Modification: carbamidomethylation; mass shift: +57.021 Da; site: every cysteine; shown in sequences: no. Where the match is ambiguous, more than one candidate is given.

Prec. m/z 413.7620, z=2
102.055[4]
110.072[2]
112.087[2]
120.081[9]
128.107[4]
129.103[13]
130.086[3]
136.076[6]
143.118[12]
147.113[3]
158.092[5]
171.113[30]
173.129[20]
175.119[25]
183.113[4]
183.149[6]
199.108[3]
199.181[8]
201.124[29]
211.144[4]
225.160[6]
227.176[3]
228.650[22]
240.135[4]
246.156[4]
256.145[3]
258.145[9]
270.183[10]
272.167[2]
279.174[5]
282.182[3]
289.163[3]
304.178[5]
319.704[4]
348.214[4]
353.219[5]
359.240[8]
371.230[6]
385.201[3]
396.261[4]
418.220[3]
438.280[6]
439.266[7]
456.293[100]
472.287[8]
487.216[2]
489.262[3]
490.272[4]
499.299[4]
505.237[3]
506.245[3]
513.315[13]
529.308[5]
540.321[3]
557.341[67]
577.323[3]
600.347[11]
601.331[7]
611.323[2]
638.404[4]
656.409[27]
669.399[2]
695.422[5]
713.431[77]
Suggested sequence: LGVTPLAR
Certainty: 99%
Modifications: none | Elemental formula: C37H67N11O10 | Calculated mass: 825.5072 Da | Mass error: +2.7 ppm | Bond coverage: 7 of 7 | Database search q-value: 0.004 | From protein: Acetyl-CoA C-acetyltransferase family protein (C7S16_3162, A0AAW9D6E5) | Residues: 272-279 | Precursor neutral mass: 825.509 Da
Annotated peaks:
112.087 R-NH3 immonium
143.118 a2
158.092 y1-NH3
171.113 b2
173.129 internal VT-CO
175.119 y1
183.113 internal VT-H2O
183.149 internal PL-CO
199.108 internal TP
201.124 internal VT
211.144 internal PL
228.650 y4 2+
240.135 internal GVT-H2O
246.156 y2
258.145 internal GVT
270.183 b3
279.174 y5 2+
282.182 internal PLA
319.704 y6-H2O 2+
348.214 y7-H2O 2+
353.219 b4-H2O
359.240 y3
371.230 b4
438.280 y4-H2O
439.266 y4-NH3
456.293 y4
557.341 y5
638.404 y6-H2O
656.409 y6
695.422 y7-H2O
713.431 y7

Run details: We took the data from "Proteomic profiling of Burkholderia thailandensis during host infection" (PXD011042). Organisms in this study: Homo sapiens and Burkholderia thailandensis. Conditions of this sample: extract: total lysate (input); fraction: gel band 10. Proteins were digested with trypsin. These spectra were measured on Q Exactive.